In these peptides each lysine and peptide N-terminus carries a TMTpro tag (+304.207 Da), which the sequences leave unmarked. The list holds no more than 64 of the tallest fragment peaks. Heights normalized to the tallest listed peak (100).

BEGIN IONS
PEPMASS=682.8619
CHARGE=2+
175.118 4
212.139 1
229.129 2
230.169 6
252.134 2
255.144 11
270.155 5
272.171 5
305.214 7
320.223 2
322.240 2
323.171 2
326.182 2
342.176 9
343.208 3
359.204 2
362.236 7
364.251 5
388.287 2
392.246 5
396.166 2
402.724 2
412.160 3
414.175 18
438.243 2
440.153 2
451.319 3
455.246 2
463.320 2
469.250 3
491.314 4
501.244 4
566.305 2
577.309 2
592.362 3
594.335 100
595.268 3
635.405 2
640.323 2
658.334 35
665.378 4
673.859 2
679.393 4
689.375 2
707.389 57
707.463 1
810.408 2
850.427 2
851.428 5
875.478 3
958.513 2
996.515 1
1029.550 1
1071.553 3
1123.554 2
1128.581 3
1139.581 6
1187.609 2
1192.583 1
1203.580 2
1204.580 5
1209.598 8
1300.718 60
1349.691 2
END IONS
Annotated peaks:
* 175.118 = y1 +R
* 272.171 = y2 +P
* 343.208 = y3 +A
* 658.334 = y6 +PAM[+15.9949]
* 392.246 = b1 +S
* 491.314 = b2 +V
* 592.362 = b3 +T
* 707.389 = b4 +D
* 875.478 = b6 +PA
* 255.144 = y2-NH3
* 326.182 = y3-NH3
* 594.335 = y6-CH4SO
* 810.408 = y8-CH4SO
* 689.375 = b4-H2O
* 958.513 = b7-CH4SO
* 1029.550 = b8-CH4SO
* 364.251 = a1
* 463.320 = a2
* 679.393 = a4
* 673.859 = prec-H2O++
* 305.214 = whole tag
Possible sequences: {"SVTDPAM[+15.9949]APR": 0.99}
Mods: oxidation on M7 | Elemental formula: C51[13C]7H98N14[15N]2O19S | Monoisotopic mass: 1363.7090 Da | Share of listed intensity explained: 57% | Bond coverage: 8 of 9 | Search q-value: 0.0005 | Organism: Mus musculus | Precursor neutral mass: 1363.709 Da | Residues whose order the peaks leave open: P5-A6

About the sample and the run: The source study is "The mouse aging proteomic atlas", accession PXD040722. organism=Mus musculus. Experimental condition: strain: C57BL/6J; genotype: wild type; mixed in run: ages 6, 15, 24 and 30 months. The proteins underwent trypsin digestion. Spectra were acquired on Orbitrap Fusion Lumos.